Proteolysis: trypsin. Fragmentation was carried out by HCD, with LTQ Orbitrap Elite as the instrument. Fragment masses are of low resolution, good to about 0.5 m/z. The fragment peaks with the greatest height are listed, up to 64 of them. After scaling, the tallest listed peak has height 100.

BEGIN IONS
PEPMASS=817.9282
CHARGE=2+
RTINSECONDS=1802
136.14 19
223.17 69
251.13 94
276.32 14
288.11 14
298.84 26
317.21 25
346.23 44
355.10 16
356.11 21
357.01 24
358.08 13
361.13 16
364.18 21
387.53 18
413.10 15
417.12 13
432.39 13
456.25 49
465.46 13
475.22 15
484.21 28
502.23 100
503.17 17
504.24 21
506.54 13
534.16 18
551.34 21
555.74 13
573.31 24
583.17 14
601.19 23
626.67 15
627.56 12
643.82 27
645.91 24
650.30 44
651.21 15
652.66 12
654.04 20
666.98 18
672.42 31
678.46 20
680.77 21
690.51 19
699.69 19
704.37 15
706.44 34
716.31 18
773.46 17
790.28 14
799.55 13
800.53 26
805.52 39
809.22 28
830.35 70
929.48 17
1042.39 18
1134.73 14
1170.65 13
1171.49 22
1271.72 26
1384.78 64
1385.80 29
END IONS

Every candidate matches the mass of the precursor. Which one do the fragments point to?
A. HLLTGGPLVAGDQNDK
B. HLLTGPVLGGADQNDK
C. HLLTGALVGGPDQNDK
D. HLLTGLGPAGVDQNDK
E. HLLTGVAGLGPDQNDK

The answer is HLLTGALVGGPDQNDK, option C. Compare the matched b and y ions: 7 for A, 8 for B, 14 for C, 7 for D and 9 for E.

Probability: 99%
What each peak is:
* 223.17 = a2+
* 251.13 = b2+
* 346.23 = b3-H2O+
* 364.18 = b3+
* 456.25 = y9-H2O++
* 465.46 = y9++ or b4+
* 504.24 = y4+
* 678.46 = a7+
* 706.44 = b7+
* 716.31 = y6+
* 773.46 = y7+
* 805.52 = b8+
* 809.22 = parent-H2O++
* 830.35 = y8+
* 929.48 = y9+
* 1042.39 = y10+
* 1170.65 = y12+
* 1271.72 = y13+
* 1384.78 = y14+
* 1385.80 = y14+ isotope